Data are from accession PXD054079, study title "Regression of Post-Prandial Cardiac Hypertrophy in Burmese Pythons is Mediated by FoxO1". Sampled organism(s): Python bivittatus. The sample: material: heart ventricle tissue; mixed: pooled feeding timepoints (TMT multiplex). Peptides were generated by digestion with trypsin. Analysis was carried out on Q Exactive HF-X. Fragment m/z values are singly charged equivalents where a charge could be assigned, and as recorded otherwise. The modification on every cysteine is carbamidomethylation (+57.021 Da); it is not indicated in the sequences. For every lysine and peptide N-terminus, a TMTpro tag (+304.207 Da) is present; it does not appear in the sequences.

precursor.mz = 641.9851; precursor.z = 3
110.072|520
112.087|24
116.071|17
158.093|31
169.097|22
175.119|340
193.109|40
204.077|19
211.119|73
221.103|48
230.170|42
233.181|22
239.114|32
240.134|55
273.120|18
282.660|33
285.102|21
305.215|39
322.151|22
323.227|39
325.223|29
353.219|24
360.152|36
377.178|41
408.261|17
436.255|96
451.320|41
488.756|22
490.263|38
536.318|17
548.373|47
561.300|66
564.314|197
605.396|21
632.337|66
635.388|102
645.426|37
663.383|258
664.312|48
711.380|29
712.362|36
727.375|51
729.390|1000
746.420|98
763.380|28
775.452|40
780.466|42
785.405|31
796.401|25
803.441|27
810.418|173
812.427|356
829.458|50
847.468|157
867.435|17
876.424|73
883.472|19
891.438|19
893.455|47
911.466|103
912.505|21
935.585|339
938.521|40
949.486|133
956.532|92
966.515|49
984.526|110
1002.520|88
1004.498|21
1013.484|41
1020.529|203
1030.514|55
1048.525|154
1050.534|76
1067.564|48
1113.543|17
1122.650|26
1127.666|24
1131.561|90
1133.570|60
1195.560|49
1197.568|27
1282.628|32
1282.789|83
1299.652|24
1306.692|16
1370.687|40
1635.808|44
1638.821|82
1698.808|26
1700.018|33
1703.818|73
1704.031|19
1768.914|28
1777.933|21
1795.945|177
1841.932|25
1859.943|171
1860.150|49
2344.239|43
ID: MQVM(+15.99)THM(+15.99)PAAISDR 99%
Elemental formula: C73[13C]7H135N21[15N]2O25S3
Theoretical neutral mass: 1922.9337 Da
Error: -0.1 ppm
Explained intensity: 67%
Backbone bonds with an ion: 12 of 13
Source protein: D-beta-hydroxybutyrate dehydrogenase, mitochondrial (BDH1, A0A9F5JFF0)
Protein positions: 331-344
Taxon: Python bivittatus
Neutral mass: 1922.933 Da
Order not fixed by the main ion series: S12-D13
Assigned peaks: 110.072 immonium H | 112.087 immonium R-NH3 | 158.093 y1-NH3 | 169.097 int. PA | 175.119 y1 | 211.119 int. TH-CO | 221.103 int. TH-H2O | 239.114 int. TH | 240.134 int. PAA | 273.120 y2-NH3 | 285.102 int. HM(+15.99) | 305.215 intact tag | 353.219 int. PAAI | 360.152 y3-NH3 | 377.178 y3 | 408.261 a1 | 436.255 b1 | 490.263 y4 | 536.318 a2 | 561.300 y5 | 564.314 b2 | 632.337 y6 | 635.388 a3 | 663.383 b3 | 711.380 y7-H2O | 712.362 y7-NH3 | 729.390 y7 | 746.420 b4-CH4SO | 810.418 b4 | 812.427 y8-CH4SO | 847.468 b5-CH4SO | 876.424 y8 | 883.472 a5 | 893.455 b5-H2O | 911.466 b5 | 949.486 y9-CH4SO | 984.526 b6-CH4SO | 1013.484 y9 | 1020.529 a6 | 1030.514 b6-H2O | 1048.525 b6 | 1050.534 y10-CH4SO | 1131.561 b7-CH4SO | 1195.560 b7 | 1197.568 y11-CH4SO | 1299.652 b9-CH4SO | 1370.687 b10-CH4SO